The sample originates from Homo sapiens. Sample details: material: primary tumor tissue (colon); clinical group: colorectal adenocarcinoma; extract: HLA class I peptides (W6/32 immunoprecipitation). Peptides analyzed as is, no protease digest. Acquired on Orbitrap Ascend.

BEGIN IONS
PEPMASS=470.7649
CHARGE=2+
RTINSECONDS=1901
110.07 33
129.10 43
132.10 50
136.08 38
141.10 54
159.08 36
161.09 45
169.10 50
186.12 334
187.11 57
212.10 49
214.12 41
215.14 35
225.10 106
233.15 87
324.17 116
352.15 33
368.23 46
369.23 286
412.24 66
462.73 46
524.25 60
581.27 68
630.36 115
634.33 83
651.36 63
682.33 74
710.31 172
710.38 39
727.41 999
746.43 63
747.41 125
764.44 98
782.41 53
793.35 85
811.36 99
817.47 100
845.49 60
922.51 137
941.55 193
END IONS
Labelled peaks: y1-18 (129.10), a2 (186.12), b2 (214.12), y6 (630.36), y7-17 (710.38), y7 (727.41)
Best hit: NVPNVGVNK
Conf.: 90%
Other possibilities: none
Modified residues: none | Chemical formula: C40H69N13O13 | Theoretical neutral mass: 939.5138 Da | Error: +1.6 ppm | Share of listed intensity explained: 36% | From protein: Biliverdin reductase A (BLVRA, P53004)
Apparently also in the isolation window: SHVAEGETL/2 at m/z 471.73, with y1 (132.10), b2 (225.10), y2 (233.15), b3 (324.17), b5 (524.25), b6 (581.27), b7 (710.31), b8 (811.36)